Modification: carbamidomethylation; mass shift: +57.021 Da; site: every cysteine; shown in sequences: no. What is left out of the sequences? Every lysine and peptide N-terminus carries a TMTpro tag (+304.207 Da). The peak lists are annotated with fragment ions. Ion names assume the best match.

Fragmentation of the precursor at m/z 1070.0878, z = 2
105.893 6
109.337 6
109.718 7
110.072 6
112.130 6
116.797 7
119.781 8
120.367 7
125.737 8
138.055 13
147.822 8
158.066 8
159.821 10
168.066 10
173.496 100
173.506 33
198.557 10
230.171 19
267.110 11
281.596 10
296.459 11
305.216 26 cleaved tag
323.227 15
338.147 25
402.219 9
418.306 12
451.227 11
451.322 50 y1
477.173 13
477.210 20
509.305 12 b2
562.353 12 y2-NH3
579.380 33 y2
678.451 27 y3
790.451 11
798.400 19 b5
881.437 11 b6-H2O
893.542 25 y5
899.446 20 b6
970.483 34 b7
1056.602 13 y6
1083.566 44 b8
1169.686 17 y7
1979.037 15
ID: GFSSDTALYSQVQK (0.99)
Elemental formula: C83[13C]14H153N19[15N]4O30 | Intensity explained: 44% | Cleavages seen: 9 of 13 | Protein: Docking protein 1 (Dok1, P97465) | Taxon: Mus musculus | Neutral mass: 2138.161 Da | Residues the ladder does not order: G1-F2, S3-D5, S10-Q11

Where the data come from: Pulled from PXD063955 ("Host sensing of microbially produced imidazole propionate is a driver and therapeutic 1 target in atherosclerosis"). The sample derives from Mus musculus. Peptides were generated by digestion with trypsin. The mass spectrometer used was Orbitrap Fusion, with HCD as the fragmentation method.